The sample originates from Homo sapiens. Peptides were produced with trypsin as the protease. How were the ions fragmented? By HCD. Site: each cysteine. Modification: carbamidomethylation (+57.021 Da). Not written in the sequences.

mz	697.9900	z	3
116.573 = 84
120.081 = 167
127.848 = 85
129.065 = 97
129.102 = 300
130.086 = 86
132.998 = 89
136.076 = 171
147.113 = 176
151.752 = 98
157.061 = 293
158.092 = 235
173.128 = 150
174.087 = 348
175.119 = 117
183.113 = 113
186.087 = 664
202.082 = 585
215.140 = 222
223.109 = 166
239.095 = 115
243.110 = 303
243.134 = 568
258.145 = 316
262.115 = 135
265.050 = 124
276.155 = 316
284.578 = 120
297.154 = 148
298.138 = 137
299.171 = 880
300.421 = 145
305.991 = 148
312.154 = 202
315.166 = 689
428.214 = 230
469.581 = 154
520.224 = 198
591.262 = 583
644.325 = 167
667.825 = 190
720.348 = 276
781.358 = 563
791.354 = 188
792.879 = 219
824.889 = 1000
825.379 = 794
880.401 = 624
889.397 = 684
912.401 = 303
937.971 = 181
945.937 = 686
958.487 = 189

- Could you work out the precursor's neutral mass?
  Multiplying (m/z − 1.00728) by 3 gives a neutral mass of 2090.948 Da.

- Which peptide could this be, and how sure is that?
  NSLESYAFNM[Oxidation]KATVEDEK (confidence 99%)

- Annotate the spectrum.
  120.08 F immonium; 129.10 y1-H2O; 130.09 y1-NH3; 136.08 Y immonium; 147.11 y1; 174.09 a2; 202.08 b2; 215.14 LE-CO internal; 243.13 LE internal; 258.15 y2-H2O; 276.16 y2; 297.15 b3-H2O; 298.14 b3-NH3; 315.17 b3; 520.22 y4; 720.35 y6; 781.36 y13++; 792.88 y14-CH4SO++; 824.89 y14++; 880.40 y15-H2O++; 889.40 y15++; 912.40 b8; 945.94 y16++

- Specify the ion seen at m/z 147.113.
  That's y1 at m/z 147.113, in other words the last residue (K), charge 1+.

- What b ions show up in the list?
  b2, b3 and b8.